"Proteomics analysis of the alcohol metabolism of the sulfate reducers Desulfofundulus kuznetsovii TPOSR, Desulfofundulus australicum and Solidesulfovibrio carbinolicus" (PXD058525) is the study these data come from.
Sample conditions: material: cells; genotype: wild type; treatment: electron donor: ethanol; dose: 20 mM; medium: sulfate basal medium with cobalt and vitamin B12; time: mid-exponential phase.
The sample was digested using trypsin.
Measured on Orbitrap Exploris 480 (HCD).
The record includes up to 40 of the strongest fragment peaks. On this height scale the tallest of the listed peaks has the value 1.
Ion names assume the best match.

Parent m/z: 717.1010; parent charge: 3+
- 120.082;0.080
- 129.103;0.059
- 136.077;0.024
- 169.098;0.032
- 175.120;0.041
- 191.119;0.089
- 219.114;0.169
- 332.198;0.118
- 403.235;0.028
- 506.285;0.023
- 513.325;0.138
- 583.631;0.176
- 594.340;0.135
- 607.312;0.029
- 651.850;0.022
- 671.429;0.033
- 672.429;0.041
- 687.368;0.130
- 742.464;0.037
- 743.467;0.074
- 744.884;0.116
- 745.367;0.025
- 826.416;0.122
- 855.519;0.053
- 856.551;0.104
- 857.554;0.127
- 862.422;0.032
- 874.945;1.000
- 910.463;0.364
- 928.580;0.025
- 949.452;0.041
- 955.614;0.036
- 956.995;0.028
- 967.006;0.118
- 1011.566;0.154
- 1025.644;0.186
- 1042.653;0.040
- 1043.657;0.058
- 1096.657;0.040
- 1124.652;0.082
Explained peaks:
y(8) 857.554
y(10) +PA 1025.644
y(10)++ 513.325
b(10) 1011.566
b(10)++ 506.285
b(11) +I 1124.652
y(1)-H2O 129.103
a(11) 1096.657
Candidate peptides: {"AIRQLSADVGIPAGLIELGKK": "60%"}
Precursor neutral mass: 2148.281 Da